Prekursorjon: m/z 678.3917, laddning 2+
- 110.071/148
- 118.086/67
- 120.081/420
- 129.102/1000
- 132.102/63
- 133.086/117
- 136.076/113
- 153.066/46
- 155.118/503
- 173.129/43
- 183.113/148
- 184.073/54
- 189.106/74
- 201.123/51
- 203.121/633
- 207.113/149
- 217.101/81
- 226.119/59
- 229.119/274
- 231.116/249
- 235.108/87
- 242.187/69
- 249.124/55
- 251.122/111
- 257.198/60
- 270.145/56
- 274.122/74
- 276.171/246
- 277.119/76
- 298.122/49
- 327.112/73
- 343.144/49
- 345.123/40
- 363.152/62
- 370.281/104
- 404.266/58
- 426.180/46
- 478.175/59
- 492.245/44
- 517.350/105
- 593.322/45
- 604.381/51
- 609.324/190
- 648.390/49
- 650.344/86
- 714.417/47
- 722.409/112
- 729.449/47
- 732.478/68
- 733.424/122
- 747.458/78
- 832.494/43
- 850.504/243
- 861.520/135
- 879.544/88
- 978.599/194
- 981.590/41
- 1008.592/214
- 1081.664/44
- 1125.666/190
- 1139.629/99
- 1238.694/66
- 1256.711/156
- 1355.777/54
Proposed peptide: VMFKKIKSFEV
Conf.: 99%
Alternative assignments: -
Modified residues: none; Mass error: +0.4 ppm; Share of listed intensity explained: 40%; Bonds covered: 7 of 10; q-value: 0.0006; Protein match: Thioredoxin-interacting protein (TXNIP, Q9H3M7); Neutral mass: 1354.769 Da; Order taken from the database: K7-E10
Identified fragments: 118.086 is y1; 120.081 is imm. F; 203.121 is a2; 229.119 is y2-H2O; 231.116 is b2; 370.281 is int KKI; 404.266 is int FKK; 492.245 is int KSFE; 517.350 is int FKKI; 609.324 is y5; 722.409 is y6; 729.449 is b6-H2O; 747.458 is b6; 832.494 is y7-H2O; 850.504 is y7; 978.599 is y8; 1125.666 is y9; 1238.694 is b10; 1256.711 is y10; 1355.777 is precursor

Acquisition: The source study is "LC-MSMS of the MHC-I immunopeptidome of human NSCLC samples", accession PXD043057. Biological source: Homo sapiens. The sample: material: lung tumor tissue; clinical group: non-small cell lung carcinoma; extract: MHC class I immunoprecipitation (W6/32), eluted peptides. No protease step here; the peptides were measured undigested. The instrument used was orbitrap.